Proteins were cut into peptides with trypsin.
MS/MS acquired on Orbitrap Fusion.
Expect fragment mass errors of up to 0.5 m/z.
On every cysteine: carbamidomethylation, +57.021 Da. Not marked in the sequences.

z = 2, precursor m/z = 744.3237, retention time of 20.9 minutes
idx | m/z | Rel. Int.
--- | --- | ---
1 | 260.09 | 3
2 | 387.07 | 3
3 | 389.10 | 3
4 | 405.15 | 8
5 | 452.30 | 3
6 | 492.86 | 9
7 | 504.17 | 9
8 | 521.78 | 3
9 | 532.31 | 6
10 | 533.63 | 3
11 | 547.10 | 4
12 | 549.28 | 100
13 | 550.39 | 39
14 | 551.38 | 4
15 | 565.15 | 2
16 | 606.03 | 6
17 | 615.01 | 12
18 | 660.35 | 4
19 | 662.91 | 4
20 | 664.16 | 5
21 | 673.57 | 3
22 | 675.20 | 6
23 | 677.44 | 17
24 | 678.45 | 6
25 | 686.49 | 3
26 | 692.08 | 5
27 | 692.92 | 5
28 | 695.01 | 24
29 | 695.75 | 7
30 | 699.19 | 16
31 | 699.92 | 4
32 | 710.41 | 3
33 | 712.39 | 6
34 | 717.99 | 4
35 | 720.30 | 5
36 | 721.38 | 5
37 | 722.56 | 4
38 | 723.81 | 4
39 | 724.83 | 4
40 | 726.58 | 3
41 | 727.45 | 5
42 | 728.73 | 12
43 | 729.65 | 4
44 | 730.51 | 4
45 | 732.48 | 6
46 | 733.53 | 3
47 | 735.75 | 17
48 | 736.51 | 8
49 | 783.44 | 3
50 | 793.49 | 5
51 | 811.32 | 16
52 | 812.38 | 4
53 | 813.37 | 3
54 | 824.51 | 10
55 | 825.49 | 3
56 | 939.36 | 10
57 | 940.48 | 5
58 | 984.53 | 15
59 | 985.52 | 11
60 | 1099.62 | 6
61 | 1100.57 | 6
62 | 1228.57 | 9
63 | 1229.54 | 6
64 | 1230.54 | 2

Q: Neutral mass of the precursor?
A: Subtract 1.00728 from the m/z and multiply the result by 2: 1486.633 Da.

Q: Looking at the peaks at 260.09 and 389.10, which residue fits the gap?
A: The residue mass of glutamate (E) is 129.04, which matches the gap of 129.01.

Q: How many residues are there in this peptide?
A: 11 residues.

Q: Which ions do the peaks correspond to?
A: y3 +YNR at 452.30 | y4 +P at 549.28 | y5 +K at 677.44 | y6 +F at 824.51 | y7 +C at 984.53 | y7^2 at 492.86 | y8 +D at 1099.62 | y9 +E at 1228.57 | y9^2 at 615.01 | y10^2 +C at 695.01 | b2 +VC at 260.09 | b3 +E at 389.10 | b4 +D at 504.17 | b5 +C at 664.16 | b6 +F at 811.32 | b7 +K at 939.36 | y4-NH3 at 532.31 | y5-NH3 at 660.35 | y4 isotope at 550.39 | y5 isotope at 678.45 | b6 isotope at 812.38 | y6 isotope at 825.49 | b7 isotope at 940.48 | y7 isotope at 985.52 | y8 isotope at 1100.57 | y9 isotope at 1229.54

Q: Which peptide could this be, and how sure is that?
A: VCEDCFKPYNR
Confidence: 0.99

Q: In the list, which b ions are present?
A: b2, b3, b4, b5, b6 and b7.

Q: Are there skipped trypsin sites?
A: Zero missed sites.

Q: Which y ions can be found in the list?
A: y3, y4, y5, y6, y7, y8, y9 and y10.